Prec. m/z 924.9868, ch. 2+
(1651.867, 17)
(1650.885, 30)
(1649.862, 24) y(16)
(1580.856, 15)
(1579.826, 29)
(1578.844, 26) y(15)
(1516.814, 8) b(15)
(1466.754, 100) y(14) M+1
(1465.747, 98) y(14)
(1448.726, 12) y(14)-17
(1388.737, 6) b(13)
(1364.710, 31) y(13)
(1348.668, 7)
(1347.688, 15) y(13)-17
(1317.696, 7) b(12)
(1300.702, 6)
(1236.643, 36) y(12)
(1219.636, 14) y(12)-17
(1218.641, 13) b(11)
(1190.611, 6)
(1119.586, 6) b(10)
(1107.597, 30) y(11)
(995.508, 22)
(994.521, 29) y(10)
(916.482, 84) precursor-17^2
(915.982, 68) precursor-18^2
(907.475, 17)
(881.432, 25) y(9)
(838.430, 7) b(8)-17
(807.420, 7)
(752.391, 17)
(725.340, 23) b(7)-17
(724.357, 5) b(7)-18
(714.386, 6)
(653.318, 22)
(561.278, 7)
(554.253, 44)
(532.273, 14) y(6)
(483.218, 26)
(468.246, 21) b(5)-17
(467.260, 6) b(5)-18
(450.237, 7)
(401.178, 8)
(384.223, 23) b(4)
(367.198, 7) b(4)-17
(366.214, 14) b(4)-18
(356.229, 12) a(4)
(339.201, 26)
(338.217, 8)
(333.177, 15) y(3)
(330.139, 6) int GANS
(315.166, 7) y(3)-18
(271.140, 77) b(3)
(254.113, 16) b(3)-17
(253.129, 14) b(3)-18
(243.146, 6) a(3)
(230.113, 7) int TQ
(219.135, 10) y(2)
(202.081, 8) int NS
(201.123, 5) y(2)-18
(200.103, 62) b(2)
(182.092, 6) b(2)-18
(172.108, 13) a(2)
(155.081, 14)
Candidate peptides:
  QAAITQELLEVVAGANSL plus a sodium ion in place of a proton (+21.982 Da), site not determined (confidence 0.90)
Protein match: ATP synthase gamma chain (atpG, P17253) | Protein positions: 297-314 | Protein's organism: Synechocystis sp. | Neutral mass: 1847.959 Da

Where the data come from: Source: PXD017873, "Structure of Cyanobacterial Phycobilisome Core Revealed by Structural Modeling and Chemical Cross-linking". The sample was prepared from Synechocystis sp. PCC 6803 substr. GT-S. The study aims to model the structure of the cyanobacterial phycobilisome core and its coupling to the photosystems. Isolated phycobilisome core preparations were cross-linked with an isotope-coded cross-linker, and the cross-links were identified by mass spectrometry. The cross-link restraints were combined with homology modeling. Experimental condition: treatment: BS3 chemical cross-linking. The protease here was trypsin. Instrument of acquisition: Q Exactive HF.